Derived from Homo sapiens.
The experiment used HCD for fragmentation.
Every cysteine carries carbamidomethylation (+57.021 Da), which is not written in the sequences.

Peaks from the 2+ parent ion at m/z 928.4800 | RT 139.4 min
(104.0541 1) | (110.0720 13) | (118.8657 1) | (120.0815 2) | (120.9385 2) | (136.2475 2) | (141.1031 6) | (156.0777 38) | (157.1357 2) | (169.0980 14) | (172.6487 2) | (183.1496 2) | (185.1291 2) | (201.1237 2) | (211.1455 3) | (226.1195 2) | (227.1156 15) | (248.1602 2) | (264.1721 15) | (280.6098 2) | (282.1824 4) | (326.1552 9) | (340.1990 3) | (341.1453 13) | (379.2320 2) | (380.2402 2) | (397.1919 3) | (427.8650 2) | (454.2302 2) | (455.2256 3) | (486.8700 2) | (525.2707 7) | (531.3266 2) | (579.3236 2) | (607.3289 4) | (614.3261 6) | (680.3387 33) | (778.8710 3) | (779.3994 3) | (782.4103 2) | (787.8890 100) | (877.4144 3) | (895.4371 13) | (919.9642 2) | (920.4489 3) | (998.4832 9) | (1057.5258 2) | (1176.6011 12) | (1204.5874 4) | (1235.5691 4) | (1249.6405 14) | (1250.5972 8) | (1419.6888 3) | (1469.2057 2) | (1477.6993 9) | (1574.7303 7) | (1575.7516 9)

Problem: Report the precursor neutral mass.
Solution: It is 1854.945 Da, since (m/z − 1.00728) × 2 gives that value.

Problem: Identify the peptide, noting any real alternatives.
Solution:
1. APLPPMPASQSVPQDLAH [near certain]

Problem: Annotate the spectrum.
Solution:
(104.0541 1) imm(M) | (110.0720 13) imm(H) | (118.8657 1) n/a | (120.0815 2) n/a | (120.9385 2) n/a | (136.2475 2) n/a | (141.1031 6) a2 | (156.0777 38) y1 | (157.1357 2) internal LA-CO | (169.0980 14) b2 | (172.6487 2) n/a | (183.1496 2) internal PL-CO | (185.1291 2) internal LA | (201.1237 2) n/a | (211.1455 3) internal PL | (226.1195 2) internal PQ | (227.1156 15) y2 | (248.1602 2) n/a | (264.1721 15) b3-H2O | (280.6098 2) n/a | (282.1824 4) b3 | (326.1552 9) internal PPM | (340.1990 3) y3 | (341.1453 13) internal PQD | (379.2320 2) b4 | (380.2402 2) n/a | (397.1919 3) internal PMPA | (427.8650 2) n/a | (454.2302 2) internal PQDL | (455.2256 3) y4 | (486.8700 2) n/a | (525.2707 7) internal PQDLA | (531.3266 2) n/a | (579.3236 2) n/a | (607.3289 4) b6 | (614.3261 6) n/a | (680.3387 33) y6 | (778.8710 3) y15-H2O 2+ | (779.3994 3) y7 | (782.4103 2) n/a | (787.8890 100) y15 2+ | (877.4144 3) n/a | (895.4371 13) n/a | (919.9642 2) prec-NH3 2+ | (920.4489 3) n/a | (998.4832 9) n/a | (1057.5258 2) n/a | (1176.6011 12) b12 | (1204.5874 4) n/a | (1235.5691 4) n/a | (1249.6405 14) n/a | (1250.5972 8) n/a | (1419.6888 3) n/a | (1469.2057 2) n/a | (1477.6993 9) y14 | (1574.7303 7) n/a | (1575.7516 9) n/a

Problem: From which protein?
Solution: Cordon-bleu protein-like 1 (COBLL1, Q53SF7), residues 295 to 312.

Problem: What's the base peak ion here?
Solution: The signal at m/z 787.8890 is annotated y15 2+: the last 15 residues (PPMPASQSVPQDLAH), charge 2+.

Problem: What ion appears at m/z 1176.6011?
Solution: m/z 1176.6011 is b12: the first 12 residues (APLPPMPASQSV), charge 1+.

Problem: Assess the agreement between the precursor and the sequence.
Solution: The expected m/z is 928.4722, making the error +8.4 ppm.